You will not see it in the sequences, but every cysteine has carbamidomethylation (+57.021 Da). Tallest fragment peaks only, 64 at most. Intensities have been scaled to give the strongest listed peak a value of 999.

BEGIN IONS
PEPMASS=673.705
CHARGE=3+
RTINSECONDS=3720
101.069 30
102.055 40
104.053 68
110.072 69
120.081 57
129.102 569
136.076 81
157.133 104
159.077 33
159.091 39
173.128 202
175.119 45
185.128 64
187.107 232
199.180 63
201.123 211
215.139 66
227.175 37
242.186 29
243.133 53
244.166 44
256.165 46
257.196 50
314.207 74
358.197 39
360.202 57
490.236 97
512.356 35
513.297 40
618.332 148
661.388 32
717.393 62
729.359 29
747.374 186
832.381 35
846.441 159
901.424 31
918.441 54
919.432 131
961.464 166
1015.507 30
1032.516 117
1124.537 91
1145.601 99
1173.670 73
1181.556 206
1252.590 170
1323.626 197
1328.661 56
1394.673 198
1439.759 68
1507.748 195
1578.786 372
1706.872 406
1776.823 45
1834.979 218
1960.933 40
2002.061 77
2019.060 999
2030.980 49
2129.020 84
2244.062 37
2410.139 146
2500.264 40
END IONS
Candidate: ALKKALAAAGYDVEKNNSR
Probability: 0.99
Modifications: none; Formula: C87H147N27O28; Monoisotopic mass: 2018.0909 Da; Precursor neutral mass: 2018.093 Da
Identified fragments: y1 at 175.119 | y4 at 490.236 | y5 at 618.332 | y6 at 747.374 | y7 at 846.441 | y8 at 961.464 | y9 at 1124.537 | y10 at 1181.556 | y11 at 1252.590 | y12 at 1323.626 | y13 at 1394.673 | y14 at 1507.748 | y15 at 1578.786 | y16 at 1706.872 | y17 at 1834.979 | b2 at 185.128 | b5 at 512.356 | b12 at 1173.670 | y6-H2O at 729.359 | a2 at 157.133 | internal LK at 242.186 | internal ALA at 256.165 | internal KK at 257.196 | imm E at 102.055 | imm Y at 136.076

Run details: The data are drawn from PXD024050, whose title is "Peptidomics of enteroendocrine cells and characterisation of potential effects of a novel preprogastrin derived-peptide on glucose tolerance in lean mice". The material is from Mus musculus. These are peptides measured without any protease digest. Spectra were acquired on Q Exactive.